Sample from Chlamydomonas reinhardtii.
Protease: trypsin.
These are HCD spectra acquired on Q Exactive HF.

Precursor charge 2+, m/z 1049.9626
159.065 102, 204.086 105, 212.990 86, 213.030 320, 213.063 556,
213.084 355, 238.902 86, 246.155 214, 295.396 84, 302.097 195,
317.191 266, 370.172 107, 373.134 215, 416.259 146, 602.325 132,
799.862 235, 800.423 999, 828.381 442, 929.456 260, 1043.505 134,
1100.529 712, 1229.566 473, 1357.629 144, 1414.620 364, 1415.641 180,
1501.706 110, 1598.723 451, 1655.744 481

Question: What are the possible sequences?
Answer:
1. DADAAGPSGQEGNEPTGEVAAR [99%]

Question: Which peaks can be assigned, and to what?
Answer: 246.16 y2, 302.10 b3, 317.19 y3, 370.17 internal-PSGQ, 373.13 b4, 416.26 y4, 602.33 y6, 799.86 y16 2+, 800.42 y8, 828.38 y17 2+, 929.46 y9, 1043.51 y10, 1100.53 y11, 1229.57 y12, 1357.63 y13, 1598.72 y16, 1655.74 y17

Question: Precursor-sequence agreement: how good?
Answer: Error in ppm: -4.4 (calculated m/z 1049.9672).

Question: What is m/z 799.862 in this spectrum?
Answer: The peak at m/z 799.862 is the ion y16 2+, which here means the last 16 residues (PSGQEGNEPTGEVAAR), charge 2+.

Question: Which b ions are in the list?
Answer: b3 and b4.

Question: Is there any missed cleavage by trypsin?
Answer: No missed cleavages.